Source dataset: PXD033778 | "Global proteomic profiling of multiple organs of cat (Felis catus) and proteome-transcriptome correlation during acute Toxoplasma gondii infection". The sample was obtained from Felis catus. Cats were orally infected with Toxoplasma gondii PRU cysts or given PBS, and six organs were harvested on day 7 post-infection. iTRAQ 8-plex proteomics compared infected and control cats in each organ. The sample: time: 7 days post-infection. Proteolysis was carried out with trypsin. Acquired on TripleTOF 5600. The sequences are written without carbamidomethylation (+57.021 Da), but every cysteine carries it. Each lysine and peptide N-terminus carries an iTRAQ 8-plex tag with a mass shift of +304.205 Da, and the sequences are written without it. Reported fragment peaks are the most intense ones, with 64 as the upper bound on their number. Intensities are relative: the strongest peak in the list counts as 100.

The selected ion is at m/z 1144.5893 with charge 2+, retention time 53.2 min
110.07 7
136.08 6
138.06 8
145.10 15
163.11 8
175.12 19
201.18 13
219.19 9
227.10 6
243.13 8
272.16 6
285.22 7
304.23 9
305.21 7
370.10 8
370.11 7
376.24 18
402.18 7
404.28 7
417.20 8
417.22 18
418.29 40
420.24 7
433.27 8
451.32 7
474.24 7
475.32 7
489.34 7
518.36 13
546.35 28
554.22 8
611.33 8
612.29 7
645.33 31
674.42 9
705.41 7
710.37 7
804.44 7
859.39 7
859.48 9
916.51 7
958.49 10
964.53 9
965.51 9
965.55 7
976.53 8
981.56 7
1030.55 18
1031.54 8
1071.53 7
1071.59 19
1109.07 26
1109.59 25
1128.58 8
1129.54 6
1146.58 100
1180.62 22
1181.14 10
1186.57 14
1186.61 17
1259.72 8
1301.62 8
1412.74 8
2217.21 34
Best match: AGIETTVMTDAAIFAVMSR
Conf.: 90%
Mods: only the fixed ones; Calculated mass: 2287.1859 Da; Mass error: -9.5 ppm; Matched intensity: 14%; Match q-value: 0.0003; Protein match: Translation initiation factor eIF2B subunit beta (EIF2B2, A0ABI7YB33); Protein positions: 262-280
Fragment matches: 175.12 -> y1 | 376.24 -> b1 | 433.27 -> b2 | 474.24 -> y4-H2O | 518.36 -> a3 | 546.35 -> b3 | 710.37 -> y6 | 859.48 -> b6-H2O | 965.51 -> y9